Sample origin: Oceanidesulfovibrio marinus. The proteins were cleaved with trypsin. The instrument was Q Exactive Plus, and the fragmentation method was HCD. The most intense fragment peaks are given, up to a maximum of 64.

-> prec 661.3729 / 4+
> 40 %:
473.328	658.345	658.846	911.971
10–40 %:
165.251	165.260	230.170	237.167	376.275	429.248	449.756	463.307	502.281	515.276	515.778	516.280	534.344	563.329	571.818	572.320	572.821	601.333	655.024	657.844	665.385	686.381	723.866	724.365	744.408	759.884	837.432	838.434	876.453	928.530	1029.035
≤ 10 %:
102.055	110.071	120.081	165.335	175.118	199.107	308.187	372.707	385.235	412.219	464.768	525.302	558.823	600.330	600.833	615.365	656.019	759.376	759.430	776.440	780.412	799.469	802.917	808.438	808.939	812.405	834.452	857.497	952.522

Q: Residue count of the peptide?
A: 20 residues.

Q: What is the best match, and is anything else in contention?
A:
  [TMT6plex]-GNTIELAVGYSHPVLM[Oxidation]ELPK[TMT6plex], probability 99%

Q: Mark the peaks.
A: 102.055 imm E | 110.071 imm H | 230.170 cleaved tag | 237.167 y2²⁺ | 376.275 y1 | 473.328 y2 | 502.281 b3 | 572.320 y13³⁺ | 615.365 b4 | 744.408 b5 | 776.440 y12-CH4SO²⁺ | 808.438 y12²⁺ | 808.939 y12²⁺ 13C | 834.452 b14²⁺ | 857.497 b6 | 928.530 b7 | 1029.035 b17²⁺

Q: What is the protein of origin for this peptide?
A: Large ribosomal subunit protein uL6 (rplF, A0A6P1ZCN2), residues 100 to 119.

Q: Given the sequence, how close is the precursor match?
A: m/z (calc) = 661.3712; error = +2.6 ppm.

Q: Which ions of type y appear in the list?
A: y1, y2, y12 and y13.